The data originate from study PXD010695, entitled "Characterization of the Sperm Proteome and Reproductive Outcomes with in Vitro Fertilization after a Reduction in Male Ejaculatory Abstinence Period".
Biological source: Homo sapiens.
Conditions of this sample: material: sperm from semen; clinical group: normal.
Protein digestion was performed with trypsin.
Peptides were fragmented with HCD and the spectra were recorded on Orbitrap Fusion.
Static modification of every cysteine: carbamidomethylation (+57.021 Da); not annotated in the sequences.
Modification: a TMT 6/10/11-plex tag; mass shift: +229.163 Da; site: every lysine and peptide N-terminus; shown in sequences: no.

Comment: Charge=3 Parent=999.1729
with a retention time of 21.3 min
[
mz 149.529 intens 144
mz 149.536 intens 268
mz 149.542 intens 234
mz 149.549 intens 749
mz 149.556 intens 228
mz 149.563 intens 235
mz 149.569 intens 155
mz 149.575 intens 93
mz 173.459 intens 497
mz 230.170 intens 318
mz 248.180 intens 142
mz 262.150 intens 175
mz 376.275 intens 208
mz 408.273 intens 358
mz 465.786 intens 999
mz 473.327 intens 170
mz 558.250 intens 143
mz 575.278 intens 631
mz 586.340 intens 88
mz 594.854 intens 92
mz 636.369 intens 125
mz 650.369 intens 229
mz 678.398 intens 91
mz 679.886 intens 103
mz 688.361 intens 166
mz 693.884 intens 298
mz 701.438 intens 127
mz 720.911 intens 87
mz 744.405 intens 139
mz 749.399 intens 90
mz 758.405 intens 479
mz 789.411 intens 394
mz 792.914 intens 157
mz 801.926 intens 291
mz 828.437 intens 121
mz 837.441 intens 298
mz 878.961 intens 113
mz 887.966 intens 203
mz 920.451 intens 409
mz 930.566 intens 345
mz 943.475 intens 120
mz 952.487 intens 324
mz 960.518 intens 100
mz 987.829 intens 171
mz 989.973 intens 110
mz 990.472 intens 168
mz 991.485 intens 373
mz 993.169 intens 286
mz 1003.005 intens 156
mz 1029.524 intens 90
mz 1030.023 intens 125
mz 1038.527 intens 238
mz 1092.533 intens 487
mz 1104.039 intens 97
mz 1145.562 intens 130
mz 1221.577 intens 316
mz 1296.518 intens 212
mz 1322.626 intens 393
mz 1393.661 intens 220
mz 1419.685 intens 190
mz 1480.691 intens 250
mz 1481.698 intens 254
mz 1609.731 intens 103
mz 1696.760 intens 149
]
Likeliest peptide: IKDDGPSQSESATETAMTLPSESR
How sure: 0.99
Molecular formula: C118[13C]8H209N31[15N]2O48S; Monoisotopic mass: 2994.4858 Da; Mass error: +3.7 ppm; Cleavages seen: 16 of 23; Source protein: Leucine-rich repeat-containing protein 40 (LRRC40, Q9H9A6); Protein positions: 369-392; Species: Homo sapiens; Precursor neutral mass: 2994.497 Da
Fragment annotation:
262.150: y2
575.278: y5
688.361: y6
789.411: y7
920.451: y8
991.485: y9
1092.533: y10
1221.577: y11
1322.626: y12
1393.661: y13
1480.691: y14
1609.731: y15
1696.760: y16
408.273: b3 2+
930.566: b4
465.786: b4 2+
586.340: b7 2+
650.369: b8 2+
693.884: b9 2+
758.405: b10 2+
801.926: b11 2+
837.441: b12 2+
887.966: b13 2+
952.487: b14 2+
1003.005: b15 2+
1038.527: b16 2+
1104.039: b17 2+
558.250: y5-NH3
749.399: b10-H2O 2+
792.914: b11-H2O 2+
828.437: b12-H2O 2+
878.961: b13-H2O 2+
943.475: b14-H2O 2+
1029.524: b16-H2O 2+
1030.023: b16-NH3 2+
1145.562: b18-H2O 2+
993.169: precursor-H2O 3+
230.170: cleaved tag
1481.698: y14 isotope